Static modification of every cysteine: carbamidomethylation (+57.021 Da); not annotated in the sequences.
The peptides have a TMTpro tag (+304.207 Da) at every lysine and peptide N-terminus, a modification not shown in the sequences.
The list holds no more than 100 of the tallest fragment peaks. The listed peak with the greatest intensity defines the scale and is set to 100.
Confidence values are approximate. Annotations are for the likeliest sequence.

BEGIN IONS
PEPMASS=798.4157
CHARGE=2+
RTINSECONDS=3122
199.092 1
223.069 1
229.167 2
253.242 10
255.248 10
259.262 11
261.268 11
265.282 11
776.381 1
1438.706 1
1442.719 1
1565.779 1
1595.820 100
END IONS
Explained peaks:
  1595.820 parent+
What it could be:
1. TELGSQTPESSR (prob. 60%)

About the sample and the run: The sample material stems from Cricetulus griseus. The sample: run type: fraction series; strain: CHO-K1 GS; material: cells; extract: tryptic peptides, high pH reversed-phase fraction; fraction: fraction 1. The proteins underwent trypsin digestion. The measurements were made on timsTOF Pro.